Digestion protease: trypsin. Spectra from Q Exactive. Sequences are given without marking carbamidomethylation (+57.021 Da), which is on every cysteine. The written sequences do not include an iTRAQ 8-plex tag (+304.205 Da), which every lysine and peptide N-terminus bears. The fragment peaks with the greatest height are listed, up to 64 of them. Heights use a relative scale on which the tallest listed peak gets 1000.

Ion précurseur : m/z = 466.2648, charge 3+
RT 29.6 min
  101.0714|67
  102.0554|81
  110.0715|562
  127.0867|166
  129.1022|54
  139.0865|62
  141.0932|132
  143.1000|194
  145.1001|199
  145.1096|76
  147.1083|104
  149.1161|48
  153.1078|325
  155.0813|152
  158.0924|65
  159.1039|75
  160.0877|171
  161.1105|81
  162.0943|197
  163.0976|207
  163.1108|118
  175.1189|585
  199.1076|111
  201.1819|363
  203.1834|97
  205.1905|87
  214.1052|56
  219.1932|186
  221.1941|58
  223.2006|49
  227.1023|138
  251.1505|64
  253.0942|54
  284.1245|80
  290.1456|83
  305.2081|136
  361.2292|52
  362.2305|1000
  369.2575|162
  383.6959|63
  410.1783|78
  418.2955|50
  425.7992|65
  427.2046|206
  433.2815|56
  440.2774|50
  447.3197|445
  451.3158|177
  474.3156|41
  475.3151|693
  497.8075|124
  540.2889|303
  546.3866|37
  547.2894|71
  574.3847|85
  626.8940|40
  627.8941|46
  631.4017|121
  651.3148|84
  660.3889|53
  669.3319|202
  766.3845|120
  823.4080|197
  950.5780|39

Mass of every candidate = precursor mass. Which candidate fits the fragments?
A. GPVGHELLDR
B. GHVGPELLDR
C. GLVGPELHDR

Answer: C

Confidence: near certain
Peaks accounted for: y1 175.1189, y2 290.1456, y3 427.2046, y3++ 214.1052, y4 540.2889, y5 669.3319, y6 766.3845, y6++ 383.6959, y7 823.4080, b1 362.2305, b2 475.3151, b3 574.3847, b4 631.4017, y1-NH3 158.0924, y3-NH3 410.1783, y5-H2O 651.3148, a2 447.3197, a3 546.3866, int(GP-CO) 127.0867, int(GP) 155.0813, int(PE-CO) 199.1076, int(PE) 227.1023, int(LH) 251.1505, int(HD) 253.0942, int(GPE) 284.1245, immonium E 102.0554, immonium H 110.0715